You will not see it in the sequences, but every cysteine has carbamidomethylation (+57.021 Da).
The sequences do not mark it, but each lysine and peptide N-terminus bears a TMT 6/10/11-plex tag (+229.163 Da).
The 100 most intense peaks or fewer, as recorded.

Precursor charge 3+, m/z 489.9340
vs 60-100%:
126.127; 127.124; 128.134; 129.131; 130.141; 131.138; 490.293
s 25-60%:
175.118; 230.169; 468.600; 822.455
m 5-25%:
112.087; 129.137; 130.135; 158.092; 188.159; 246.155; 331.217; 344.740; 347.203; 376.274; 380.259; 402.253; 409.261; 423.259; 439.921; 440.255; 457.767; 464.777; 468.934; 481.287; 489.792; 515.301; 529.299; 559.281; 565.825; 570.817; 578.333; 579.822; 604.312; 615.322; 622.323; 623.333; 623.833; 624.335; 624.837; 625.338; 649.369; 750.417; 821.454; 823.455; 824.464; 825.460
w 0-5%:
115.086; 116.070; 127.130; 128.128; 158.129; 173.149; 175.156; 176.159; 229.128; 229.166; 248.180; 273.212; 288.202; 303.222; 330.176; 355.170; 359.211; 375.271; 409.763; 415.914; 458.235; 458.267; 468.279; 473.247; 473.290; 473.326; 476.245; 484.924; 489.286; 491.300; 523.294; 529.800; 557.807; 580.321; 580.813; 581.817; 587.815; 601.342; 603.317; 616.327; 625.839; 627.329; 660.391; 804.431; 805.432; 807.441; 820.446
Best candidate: EKEM[Oxidation]ETAR (90%)
PTMs: oxidation on M4; Chemical formula: C55[13C]8H108N14[15N]2O21S; Share of listed intensity explained: 55%; Bond coverage: 6 of 7; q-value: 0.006; Protein match: Cilia- and flagella-associated protein 45 (CFAP45, A8I9E8); Protein's organism: Chlamydomonas reinhardtii; Neutral mass: 1466.780 Da; Order not shown by the fragments: K2-E3
Ion assignments:
112.087	immonium R-17
126.127	reporter ion
127.124	reporter ion
127.130	reporter ion
128.128	reporter ion
128.134	reporter ion
129.131	reporter ion
129.137	reporter ion
130.135	reporter ion
130.141	reporter ion
131.138	reporter ion
158.092	y1-17
175.118	y1
229.128	y2-17
230.169	whole tag
246.155	y2
330.176	y3-17
331.217	a1
347.203	y3
359.211	b1
423.259	b3(2+)
458.235	y4-18
468.600	parent-64(3+)
468.934	parent-64(3+) isotope
476.245	y4
559.281	y5-64

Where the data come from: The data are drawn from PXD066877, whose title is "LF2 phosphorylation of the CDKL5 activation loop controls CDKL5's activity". The analysed material came from Chlamydomonas reinhardtii. Sample details: method: TMT 6-plex, Q Exactive Plus. Cleaved with trypsin. Fragmentation | HCD.